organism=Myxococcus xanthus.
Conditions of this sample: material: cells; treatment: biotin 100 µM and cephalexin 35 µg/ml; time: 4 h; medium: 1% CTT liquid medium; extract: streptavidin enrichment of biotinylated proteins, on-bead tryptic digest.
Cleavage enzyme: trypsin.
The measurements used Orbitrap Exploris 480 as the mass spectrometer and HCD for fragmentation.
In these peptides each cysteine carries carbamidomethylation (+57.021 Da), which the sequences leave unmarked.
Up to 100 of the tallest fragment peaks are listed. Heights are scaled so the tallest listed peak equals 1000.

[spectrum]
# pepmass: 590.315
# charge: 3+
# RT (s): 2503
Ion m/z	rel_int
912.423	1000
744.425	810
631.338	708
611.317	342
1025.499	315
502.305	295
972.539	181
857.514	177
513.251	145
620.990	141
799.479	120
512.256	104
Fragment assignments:
y4 502.305
y5 631.338
y6 744.425
y7 857.514
y8 972.539
b4 512.256
b5 611.317
b7 912.423
b8 1025.499
b8^2+ 513.251
Match: ERPEVWDILEDVIR
ID confidence: 90%
Runners-up: none in contention
Modified residues: none; Molecular formula: C79H125N21O25; Theoretical neutral mass: 1767.9155 Da; Share of listed intensity explained: 94%; Bonds covered: 7 of 13; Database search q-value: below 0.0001; Organism: Myxococcus xanthus; Measured neutral mass: 1767.923 Da; Order taken from the database: E1-E4, D11-R14